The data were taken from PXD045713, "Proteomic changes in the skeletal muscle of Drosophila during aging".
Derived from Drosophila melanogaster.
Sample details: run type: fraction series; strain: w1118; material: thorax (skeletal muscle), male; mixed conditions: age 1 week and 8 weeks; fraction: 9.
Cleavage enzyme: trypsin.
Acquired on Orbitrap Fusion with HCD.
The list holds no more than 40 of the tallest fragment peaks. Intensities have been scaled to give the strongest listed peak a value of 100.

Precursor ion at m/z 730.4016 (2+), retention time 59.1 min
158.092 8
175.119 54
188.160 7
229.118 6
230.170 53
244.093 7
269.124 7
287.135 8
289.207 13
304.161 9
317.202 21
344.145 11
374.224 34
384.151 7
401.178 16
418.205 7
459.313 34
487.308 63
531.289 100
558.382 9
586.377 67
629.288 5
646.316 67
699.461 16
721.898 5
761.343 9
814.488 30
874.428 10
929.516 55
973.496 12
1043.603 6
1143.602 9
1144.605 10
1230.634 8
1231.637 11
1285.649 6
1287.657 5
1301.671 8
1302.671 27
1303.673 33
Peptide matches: {"[TMT6plex]-SGIVIDDLNER": 0.99}
PTMs: a TMT 6/10/11-plex tag on the N-terminus
Calculated mass: 1458.7881 Da
Error: +0.4 ppm
Explained intensity: 85%
Order not fixed by the main ion series: none
Matched peaks: 158.092 [y1-NH3], 175.119 [y1], 229.118 [int ID], 230.170 [whole tag], 244.093 [int NE], 287.135 [y2-NH3], 289.207 [a1], 304.161 [y2], 317.202 [b1], 344.145 [int IDD], 374.224 [b2], 401.178 [y3-NH3], 418.205 [y3], 459.313 [a3], 487.308 [b3], 531.289 [y4], 558.382 [a4], 586.377 [b4], 629.288 [y5-NH3], 646.316 [y5], 699.461 [b5], 761.343 [y6], 814.488 [b6], 874.428 [y7], 929.516 [b7], 973.496 [y8], 1143.602 [y10], 1144.605 [y10 13C]